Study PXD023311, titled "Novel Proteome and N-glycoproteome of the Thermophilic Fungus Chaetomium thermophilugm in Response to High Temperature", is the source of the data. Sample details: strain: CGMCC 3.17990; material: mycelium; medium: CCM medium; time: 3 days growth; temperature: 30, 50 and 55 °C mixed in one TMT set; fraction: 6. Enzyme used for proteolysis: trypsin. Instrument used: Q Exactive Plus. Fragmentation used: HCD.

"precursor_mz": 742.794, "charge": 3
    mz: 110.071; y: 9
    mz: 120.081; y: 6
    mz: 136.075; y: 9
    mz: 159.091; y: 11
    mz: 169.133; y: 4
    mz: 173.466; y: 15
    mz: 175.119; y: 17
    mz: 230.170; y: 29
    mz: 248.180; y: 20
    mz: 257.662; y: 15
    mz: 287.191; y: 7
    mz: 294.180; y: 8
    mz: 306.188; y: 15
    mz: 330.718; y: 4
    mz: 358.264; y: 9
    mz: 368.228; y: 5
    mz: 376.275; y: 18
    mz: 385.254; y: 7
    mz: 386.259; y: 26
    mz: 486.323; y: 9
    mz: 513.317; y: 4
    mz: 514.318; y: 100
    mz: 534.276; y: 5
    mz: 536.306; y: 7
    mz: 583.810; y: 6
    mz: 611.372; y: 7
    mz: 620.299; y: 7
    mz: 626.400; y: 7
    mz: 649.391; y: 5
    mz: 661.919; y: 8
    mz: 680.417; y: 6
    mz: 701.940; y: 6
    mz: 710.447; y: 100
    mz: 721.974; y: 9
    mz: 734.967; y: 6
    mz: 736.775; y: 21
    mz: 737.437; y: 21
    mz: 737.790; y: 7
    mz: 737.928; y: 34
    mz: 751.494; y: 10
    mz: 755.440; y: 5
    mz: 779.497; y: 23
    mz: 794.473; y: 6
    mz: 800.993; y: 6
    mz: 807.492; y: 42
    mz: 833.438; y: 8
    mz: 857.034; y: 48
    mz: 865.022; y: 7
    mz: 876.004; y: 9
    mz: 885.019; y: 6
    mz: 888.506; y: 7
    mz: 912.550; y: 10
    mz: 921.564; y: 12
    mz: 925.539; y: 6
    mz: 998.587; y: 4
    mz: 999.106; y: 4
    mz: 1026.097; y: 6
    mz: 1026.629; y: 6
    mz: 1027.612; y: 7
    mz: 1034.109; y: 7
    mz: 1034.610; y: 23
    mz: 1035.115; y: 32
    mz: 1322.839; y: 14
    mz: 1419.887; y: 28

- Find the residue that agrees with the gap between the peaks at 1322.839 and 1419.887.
  The gap amounts to 97.048; the matching residue is proline (P) at residue mass 97.053.

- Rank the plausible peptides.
  (tmt)-GVQPPVPPLK(tmt)EQLPLR [high, 99%]

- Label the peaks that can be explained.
  y1 at 175.119; tag ion at 230.170; b1 at 287.191; internal-PPV at 294.180; a2 at 358.264; y3-NH3 at 368.228; y3 at 385.254; b2 at 386.259; a3 at 486.323; b3 at 514.318; b4 at 611.372; y5 at 626.400; y9^2 at 661.919; y10-NH3^2 at 701.940; y10^2 at 710.447; y6 at 755.440; a6 at 779.497; b11^2 at 800.993; b6 at 807.492; y13^2 at 857.034; b12^2 at 865.022; b13^2 at 921.564; b15^2 at 1026.629; y9 at 1322.839; y10 at 1419.887

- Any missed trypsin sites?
  Missed after K10; count 1.